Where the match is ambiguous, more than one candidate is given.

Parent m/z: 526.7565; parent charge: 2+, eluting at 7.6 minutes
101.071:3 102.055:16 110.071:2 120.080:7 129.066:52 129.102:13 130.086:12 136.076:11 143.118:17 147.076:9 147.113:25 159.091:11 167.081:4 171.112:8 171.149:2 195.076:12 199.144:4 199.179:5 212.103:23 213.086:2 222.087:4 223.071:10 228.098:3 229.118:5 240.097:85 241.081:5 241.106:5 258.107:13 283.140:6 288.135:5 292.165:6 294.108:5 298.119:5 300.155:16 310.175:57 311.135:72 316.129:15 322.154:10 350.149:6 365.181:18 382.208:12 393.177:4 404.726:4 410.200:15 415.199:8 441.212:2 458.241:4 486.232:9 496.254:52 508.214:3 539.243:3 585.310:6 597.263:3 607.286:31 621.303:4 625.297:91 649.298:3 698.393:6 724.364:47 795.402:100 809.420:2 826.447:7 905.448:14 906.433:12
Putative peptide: EQAVEWYK, 0.99
Mods: none
Calculated mass: 1051.4975 Da
Error: +0.9 ppm
Intensity explained: 77%
Bonds covered: 6 of 7
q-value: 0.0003
Measured neutral mass: 1051.498 Da
Fragment matches:
101.071 3 immonium Q
102.055 16 a1
110.071 2 ?
120.080 7 ?
129.066 52 ?
129.102 13 y1-H2O
130.086 12 y1-NH3
136.076 11 immonium Y
143.118 17 internal AV-CO
147.076 9 ?
147.113 25 y1
159.091 11 immonium W
167.081 4 ?
171.112 8 internal AV
171.149 2 ?
195.076 12 ?
199.144 4 ?
199.179 5 ?
212.103 23 ?
213.086 2 ?
222.087 4 ?
223.071 10 ?
228.098 3 ?
229.118 5 internal VE
240.097 85 b2-H2O
241.081 5 b2-NH3
241.106 5 ?
258.107 13 b2
283.140 6 ?
288.135 5 internal EW-CO
292.165 6 y2-H2O
294.108 5 ?
298.119 5 internal EW-H2O
300.155 16 internal AVE
310.175 57 y2
311.135 72 b3-H2O
316.129 15 internal EW
322.154 10 internal WY-CO
350.149 6 internal WY
365.181 18 ?
382.208 12 ?
393.177 4 ?
404.726 4 ?
410.200 15 b4-H2O
415.199 8 internal VEW
441.212 2 ?
458.241 4 ?
486.232 9 internal AVEW
496.254 52 y3
508.214 3 ?
539.243 3 b5-H2O
585.310 6 ?
597.263 3 ?
607.286 31 y4-H2O
621.303 4 ?
625.297 91 y4
649.298 3 ?
698.393 6 ?
724.364 47 y5
795.402 100 y6
809.420 2 ?
826.447 7 ?
905.448 14 y7-H2O
906.433 12 y7-NH3

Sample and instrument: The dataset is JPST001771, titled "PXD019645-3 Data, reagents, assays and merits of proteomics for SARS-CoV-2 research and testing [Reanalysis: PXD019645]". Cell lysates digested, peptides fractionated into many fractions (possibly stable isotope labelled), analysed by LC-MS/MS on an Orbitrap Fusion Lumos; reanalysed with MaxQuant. Sample conditions: material: cells. Cleaved with trypsin. Data acquired on Orbitrap Fusion Lumos.